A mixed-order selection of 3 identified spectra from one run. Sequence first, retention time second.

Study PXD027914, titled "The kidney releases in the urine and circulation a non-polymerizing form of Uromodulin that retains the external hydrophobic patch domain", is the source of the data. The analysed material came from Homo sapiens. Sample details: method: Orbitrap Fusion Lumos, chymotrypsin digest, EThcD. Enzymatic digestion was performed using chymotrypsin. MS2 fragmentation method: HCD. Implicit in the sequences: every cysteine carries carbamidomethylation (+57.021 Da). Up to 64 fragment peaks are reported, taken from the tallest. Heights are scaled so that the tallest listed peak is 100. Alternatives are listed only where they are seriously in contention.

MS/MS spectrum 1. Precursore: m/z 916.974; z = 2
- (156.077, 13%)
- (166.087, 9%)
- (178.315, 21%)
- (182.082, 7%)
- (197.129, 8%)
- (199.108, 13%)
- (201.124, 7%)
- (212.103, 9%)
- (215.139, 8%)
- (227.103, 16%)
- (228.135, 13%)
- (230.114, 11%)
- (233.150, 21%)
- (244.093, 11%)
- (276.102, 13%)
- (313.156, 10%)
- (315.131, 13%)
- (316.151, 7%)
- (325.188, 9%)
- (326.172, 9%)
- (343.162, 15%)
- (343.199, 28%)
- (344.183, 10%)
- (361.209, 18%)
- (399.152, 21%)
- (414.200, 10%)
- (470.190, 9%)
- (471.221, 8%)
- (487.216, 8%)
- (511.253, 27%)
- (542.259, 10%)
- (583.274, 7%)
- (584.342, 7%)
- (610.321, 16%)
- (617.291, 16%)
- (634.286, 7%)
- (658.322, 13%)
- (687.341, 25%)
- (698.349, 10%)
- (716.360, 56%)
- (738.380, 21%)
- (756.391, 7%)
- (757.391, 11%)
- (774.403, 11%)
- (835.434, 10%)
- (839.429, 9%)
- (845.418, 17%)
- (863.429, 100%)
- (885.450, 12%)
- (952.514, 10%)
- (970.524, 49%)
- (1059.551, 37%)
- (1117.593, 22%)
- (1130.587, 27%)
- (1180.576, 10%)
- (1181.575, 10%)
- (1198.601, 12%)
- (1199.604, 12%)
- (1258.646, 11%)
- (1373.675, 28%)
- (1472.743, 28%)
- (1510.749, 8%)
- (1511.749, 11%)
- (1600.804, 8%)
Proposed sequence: TKN(deam)GSGAVFPVAGADVQTL, 90%
Labelled peaks:
* 197.129 = PV internal
* 212.103 = QT-H2O internal
* 215.139 = y2-H2O
* 228.135 = VQ internal
* 230.114 = QT internal
* 233.150 = y2
* 244.093 = GAD internal
* 315.131 = AGAD internal
* 325.188 = PVAG internal
* 343.162 = DVQ internal
* 343.199 = y3-H2O
* 344.183 = y3-NH3
* 361.209 = y3
* 414.200 = ADVQ internal
* 471.221 = b5-H2O
* 511.253 = PVAGAD internal
* 617.291 = b7
* 687.341 = b15^2
* 698.349 = b8-H2O
* 716.360 = b8
* 756.391 = y8-H2O
* 774.403 = y8
* 835.434 = a9
* 845.418 = b9-H2O
* 863.429 = b9
* 952.514 = y10-H2O
* 970.524 = y10
* 1059.551 = b11
* 1117.593 = y11
* 1130.587 = b12
* 1258.646 = b14
* 1373.675 = b15
* 1472.743 = b16
* 1600.804 = b17
Recorded at 93.8 min

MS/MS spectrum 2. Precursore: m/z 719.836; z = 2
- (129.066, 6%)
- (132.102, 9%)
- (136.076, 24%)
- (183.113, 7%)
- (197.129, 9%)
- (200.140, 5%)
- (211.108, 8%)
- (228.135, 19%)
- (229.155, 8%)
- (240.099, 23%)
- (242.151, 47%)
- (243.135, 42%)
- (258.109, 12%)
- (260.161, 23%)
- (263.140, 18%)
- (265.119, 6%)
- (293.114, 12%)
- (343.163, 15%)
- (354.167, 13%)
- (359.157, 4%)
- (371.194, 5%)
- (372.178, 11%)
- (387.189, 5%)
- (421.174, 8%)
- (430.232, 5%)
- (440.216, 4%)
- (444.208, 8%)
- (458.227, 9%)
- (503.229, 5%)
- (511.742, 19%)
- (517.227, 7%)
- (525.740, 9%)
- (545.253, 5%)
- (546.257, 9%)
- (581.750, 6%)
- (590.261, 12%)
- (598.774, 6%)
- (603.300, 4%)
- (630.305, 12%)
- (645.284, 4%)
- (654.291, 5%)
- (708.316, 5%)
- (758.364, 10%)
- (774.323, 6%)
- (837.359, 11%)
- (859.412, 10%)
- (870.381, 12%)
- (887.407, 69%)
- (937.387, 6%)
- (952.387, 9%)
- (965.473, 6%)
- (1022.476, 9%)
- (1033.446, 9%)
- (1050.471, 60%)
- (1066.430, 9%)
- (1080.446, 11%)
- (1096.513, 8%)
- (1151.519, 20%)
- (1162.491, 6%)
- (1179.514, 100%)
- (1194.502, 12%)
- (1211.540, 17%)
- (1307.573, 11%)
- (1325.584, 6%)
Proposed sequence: LNDMRQEYEQL, 99%
Labelled peaks:
* 132.102 = y1
* 136.076 = imm. Y
* 200.140 = a2
* 211.108 = b2-NH3
* 228.135 = b2
* 240.099 = QE-H2O internal
* 242.151 = y2-H2O
* 243.135 = y2-NH3
* 258.109 = QE internal
* 260.161 = y2
* 265.119 = EY-CO internal
* 293.114 = EY internal
* 343.163 = b3
* 371.194 = y3-H2O
* 372.178 = y3-NH3
* 421.174 = QEY internal
* 444.208 = b7^2
* 517.227 = b8-NH3^2
* 525.740 = b8^2
* 545.253 = MRQE internal
* 581.750 = b9-NH3^2
* 590.261 = b9^2
* 630.305 = b5
* 645.284 = b10-H2O^2
* 654.291 = b10^2
* 758.364 = b6
* 859.412 = a7
* 870.381 = b7-NH3
* 887.407 = b7
* 965.473 = y7
* 1022.476 = a8
* 1033.446 = b8-NH3
* 1050.471 = b8
* 1096.513 = y8
* 1151.519 = a9
* 1162.491 = b9-NH3
* 1179.514 = b9
* 1211.540 = y9
* 1307.573 = b10
* 1325.584 = y10
Recorded at 55.6 min

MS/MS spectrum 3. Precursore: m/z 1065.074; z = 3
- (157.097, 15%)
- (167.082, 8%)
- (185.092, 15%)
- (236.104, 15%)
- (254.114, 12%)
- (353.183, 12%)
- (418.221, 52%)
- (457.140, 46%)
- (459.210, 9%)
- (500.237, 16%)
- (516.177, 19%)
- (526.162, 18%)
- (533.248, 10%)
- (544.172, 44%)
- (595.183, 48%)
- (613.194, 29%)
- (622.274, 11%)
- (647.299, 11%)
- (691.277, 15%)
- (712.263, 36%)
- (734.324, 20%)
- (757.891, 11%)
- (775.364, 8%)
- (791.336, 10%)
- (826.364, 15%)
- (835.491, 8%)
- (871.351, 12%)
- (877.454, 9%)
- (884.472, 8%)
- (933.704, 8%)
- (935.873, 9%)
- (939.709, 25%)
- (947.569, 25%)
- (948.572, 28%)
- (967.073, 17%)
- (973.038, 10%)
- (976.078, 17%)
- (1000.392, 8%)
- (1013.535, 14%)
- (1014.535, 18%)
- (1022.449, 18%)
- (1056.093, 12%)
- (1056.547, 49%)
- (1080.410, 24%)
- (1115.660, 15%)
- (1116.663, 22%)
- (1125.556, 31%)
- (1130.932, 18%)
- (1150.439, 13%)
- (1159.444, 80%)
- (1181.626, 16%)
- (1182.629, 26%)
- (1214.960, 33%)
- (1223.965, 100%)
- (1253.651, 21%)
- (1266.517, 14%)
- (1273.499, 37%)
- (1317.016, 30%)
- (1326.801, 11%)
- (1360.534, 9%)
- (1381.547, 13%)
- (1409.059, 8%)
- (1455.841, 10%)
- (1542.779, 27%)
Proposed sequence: CTDPSSVEGTCEECSIDEDCKSNN(deam)GRW, 99%
Labelled peaks:
* 157.097 = PS-CO internal
* 167.082 = PS-H2O internal
* 185.092 = PS internal
* 418.221 = y3
* 500.237 = PSSVE internal
* 533.248 = y4
* 691.277 = y11^2
* 734.324 = y6
* 791.336 = y13^2
* 871.351 = y14^2
* 935.873 = y15^2
* 939.709 = y24^3
* 1000.392 = y16^2
* 1022.449 = y8
* 1080.410 = y17^2
* 1130.932 = y18^2
* 1150.439 = y19-H2O^2
* 1159.444 = y19^2
* 1214.960 = y20-H2O^2
* 1223.965 = y20^2
* 1266.517 = y10
* 1273.499 = y21^2
* 1317.016 = y22^2
* 1360.534 = y23^2
* 1381.547 = y11
* 1409.059 = y24^2
Recorded at 80.5 min